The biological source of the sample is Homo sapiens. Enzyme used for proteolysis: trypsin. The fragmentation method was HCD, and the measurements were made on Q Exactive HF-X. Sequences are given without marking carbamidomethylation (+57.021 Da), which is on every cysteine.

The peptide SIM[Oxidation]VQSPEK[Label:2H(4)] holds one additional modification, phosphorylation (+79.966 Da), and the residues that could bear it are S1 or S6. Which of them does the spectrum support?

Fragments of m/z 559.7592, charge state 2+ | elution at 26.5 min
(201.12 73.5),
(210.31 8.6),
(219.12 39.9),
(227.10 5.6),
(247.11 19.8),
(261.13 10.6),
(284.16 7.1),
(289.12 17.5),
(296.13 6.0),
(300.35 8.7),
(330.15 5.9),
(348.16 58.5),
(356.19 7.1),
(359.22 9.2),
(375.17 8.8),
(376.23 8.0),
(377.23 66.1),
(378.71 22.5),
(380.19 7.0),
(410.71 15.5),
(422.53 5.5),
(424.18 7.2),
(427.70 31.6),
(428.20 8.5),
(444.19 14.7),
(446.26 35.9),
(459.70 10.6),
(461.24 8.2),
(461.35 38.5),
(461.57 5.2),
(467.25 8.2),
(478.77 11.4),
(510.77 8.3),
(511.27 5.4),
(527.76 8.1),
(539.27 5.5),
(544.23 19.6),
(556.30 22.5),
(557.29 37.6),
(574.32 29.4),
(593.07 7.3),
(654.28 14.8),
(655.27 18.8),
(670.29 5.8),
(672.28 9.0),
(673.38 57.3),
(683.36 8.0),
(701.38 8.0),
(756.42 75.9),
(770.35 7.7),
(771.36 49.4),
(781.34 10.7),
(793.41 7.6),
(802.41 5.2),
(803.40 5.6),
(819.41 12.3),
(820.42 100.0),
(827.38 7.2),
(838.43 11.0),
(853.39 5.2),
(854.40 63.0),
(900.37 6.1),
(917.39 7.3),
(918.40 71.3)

Putting the modification on S6 matches b2 at 201.12, b3 at 348.16 and y7 at 918.40; putting it on S1 does not. The modification sits at S6, so the peptide is SIM[Oxidation]VQS[Phospho]PEK[Label:2H(4)].

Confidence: almost certain, 99%
Assigned peaks: b2 (201.12), int M[Oxidation]V-CO (219.12), int PE (227.10), int M[Oxidation]V (247.11), int IM[Oxidation] (261.13), b3-CH4SO (284.16), b3-H2O (330.15), b3 (348.16), y3-H2O (359.22), int M[Oxidation]VQ (375.17), y3 (377.23), y7-H3PO4 2+ (410.71), y7-CH4SO 2+ (427.70), y4-H3PO4 (446.26), y7 2+ (459.70), y8-H3PO4 2+ (467.25), p-H3PO4 2+ (510.77), p-CH4SO 2+ (527.76), y4 (544.23), y5-H3PO4 (574.32), y5-H2O (654.28), y5-NH3 (655.27), y5 (672.28), y6-H3PO4 (673.38), y6 (771.36), y7-H3PO4 (820.42), y7-CH4SO (854.40), y7 (918.40)